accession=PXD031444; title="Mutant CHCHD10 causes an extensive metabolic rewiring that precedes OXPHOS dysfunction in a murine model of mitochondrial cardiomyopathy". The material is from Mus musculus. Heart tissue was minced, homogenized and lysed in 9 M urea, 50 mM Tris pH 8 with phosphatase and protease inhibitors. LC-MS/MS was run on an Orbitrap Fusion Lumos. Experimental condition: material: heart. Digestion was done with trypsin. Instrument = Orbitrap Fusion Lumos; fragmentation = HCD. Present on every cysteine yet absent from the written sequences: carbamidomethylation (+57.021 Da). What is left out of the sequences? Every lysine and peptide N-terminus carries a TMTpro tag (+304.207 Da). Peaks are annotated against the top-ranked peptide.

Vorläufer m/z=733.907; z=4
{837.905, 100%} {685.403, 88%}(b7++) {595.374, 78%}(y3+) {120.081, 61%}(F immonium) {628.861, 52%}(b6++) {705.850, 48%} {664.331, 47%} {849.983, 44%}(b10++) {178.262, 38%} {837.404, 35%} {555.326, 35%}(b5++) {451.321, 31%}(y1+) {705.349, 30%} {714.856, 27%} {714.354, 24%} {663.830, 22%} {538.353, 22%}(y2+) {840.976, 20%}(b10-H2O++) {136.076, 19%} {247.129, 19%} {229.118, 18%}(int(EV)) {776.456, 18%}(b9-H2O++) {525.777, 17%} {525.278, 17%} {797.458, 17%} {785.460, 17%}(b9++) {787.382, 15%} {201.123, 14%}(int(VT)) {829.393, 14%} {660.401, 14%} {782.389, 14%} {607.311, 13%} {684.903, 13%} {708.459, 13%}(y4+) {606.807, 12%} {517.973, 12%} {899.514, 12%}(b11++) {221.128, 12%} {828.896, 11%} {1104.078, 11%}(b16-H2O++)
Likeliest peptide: EKGADFLVTEVEN[Ammonia-loss]GGSLGSK
Estimated confidence: 0.70
Competing matches: something unlisted (0.30)
Neutral mass: 2931.599 Da